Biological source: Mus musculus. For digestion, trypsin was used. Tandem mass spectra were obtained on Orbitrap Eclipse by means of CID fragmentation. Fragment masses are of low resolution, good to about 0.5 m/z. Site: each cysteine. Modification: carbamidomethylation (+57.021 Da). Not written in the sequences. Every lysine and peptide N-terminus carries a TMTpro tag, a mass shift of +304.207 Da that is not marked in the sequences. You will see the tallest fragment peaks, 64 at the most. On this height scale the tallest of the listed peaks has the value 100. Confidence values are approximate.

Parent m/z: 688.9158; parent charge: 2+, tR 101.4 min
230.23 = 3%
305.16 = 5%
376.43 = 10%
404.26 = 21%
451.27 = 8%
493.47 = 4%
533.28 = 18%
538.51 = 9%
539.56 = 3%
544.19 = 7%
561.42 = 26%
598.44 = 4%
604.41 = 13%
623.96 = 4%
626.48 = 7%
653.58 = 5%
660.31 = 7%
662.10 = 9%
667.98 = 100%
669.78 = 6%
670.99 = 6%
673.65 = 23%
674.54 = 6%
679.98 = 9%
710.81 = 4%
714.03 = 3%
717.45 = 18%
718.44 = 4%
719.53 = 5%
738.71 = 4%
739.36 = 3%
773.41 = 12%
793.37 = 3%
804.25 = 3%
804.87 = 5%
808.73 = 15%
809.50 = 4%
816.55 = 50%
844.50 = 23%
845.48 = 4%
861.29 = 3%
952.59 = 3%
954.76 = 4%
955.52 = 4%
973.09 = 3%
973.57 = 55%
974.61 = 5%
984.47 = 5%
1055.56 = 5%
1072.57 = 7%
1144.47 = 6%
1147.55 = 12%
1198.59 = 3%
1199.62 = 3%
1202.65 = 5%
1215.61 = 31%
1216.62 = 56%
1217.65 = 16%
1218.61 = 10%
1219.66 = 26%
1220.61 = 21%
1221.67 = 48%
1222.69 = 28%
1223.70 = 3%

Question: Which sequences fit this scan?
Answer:
  VEALVPAAFR	0.99

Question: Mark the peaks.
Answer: y2-NH3 (305.16); a1 (376.43); b1 (404.26); b2 (533.28); y5-NH3 (544.19); y5 (561.42); b3 (604.41); y6 (660.31); parent-H2O 2+ (679.98); b4 (717.45); b4 13C (718.44); y7 (773.41); b5 (816.55); y8 (844.50); y8 13C (845.48); y9-H2O (955.52); y9 (973.57); y9 13C (974.61); b7 (984.47); b8 (1055.56); b9 (1202.65)